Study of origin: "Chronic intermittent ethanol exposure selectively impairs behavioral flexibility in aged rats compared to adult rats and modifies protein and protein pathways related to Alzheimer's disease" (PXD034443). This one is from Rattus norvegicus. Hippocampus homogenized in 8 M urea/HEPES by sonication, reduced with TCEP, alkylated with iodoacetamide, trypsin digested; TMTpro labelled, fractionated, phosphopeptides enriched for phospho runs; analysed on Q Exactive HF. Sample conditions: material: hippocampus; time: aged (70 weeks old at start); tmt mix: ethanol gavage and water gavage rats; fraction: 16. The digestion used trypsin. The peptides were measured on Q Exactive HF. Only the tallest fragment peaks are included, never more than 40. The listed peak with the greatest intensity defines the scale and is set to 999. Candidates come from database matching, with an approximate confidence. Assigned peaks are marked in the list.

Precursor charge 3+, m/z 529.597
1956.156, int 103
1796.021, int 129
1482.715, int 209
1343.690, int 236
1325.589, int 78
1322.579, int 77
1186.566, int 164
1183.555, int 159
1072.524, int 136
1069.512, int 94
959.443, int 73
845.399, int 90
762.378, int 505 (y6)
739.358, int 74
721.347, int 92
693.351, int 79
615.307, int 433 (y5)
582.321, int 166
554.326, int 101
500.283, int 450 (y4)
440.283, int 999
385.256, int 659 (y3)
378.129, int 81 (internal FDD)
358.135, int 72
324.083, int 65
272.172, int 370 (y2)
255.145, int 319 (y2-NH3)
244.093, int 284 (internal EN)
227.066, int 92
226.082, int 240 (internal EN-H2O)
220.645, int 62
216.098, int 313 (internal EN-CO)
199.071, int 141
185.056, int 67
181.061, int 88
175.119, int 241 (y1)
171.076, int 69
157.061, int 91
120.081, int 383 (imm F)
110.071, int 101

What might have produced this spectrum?
(+304.21)-NENYFDDIPR (confident, 99%)

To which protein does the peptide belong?
Ankyrin repeat and sterile alpha motif domain-containing protein 1B (Anks1b, P0C6S7), residues 1004 to 1013; the same sequence is also encoded elsewhere (other genes: 1).

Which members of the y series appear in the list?
y1, y2, y3, y4, y5 and y6.

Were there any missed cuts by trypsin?
Missed sites: 0.

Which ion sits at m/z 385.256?
mz=385.256; ion=y3; description=the last 3 residues (IPR), charge 1+